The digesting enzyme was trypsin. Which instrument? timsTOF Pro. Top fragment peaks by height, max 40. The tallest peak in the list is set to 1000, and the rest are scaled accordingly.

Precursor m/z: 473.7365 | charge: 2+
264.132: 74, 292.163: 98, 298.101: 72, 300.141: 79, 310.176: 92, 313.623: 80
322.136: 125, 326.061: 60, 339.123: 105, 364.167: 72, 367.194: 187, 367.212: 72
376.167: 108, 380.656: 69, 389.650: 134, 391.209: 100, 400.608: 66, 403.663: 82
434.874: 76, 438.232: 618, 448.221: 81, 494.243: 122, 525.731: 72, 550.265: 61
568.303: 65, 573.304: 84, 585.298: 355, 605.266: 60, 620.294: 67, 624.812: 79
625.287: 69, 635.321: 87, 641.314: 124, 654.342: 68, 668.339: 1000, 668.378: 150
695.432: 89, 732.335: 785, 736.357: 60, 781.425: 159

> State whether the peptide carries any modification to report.
Yes. Mods: oxidation on M3.

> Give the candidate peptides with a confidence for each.
#1 TLM(+15.99)FAGYK, high

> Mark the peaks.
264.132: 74 ?, 292.163: 98 y2-H2O+, 298.101: 72 ?, 300.141: 79 ?, 310.176: 92 y2+, 313.623: 80 ?
322.136: 125 ?, 326.061: 60 ?, 339.123: 105 ?, 364.167: 72 ?, 367.194: 187 y3+, 367.212: 72 ?
376.167: 108 ?, 380.656: 69 ?, 389.650: 134 ?, 391.209: 100 ?, 400.608: 66 ?, 403.663: 82 ?
434.874: 76 ?, 438.232: 618 y4+, 448.221: 81 ?, 494.243: 122 ?, 525.731: 72 ?, 550.265: 61 ?
568.303: 65 ?, 573.304: 84 ?, 585.298: 355 y5+, 605.266: 60 ?, 620.294: 67 ?, 624.812: 79 ?
625.287: 69 ?, 635.321: 87 ?, 641.314: 124 ?, 654.342: 68 ?, 668.339: 1000 y6-CH4SO+, 668.378: 150 ?
695.432: 89 ?, 732.335: 785 y6+, 736.357: 60 b7-CH4SO+, 781.425: 159 y7-CH4SO+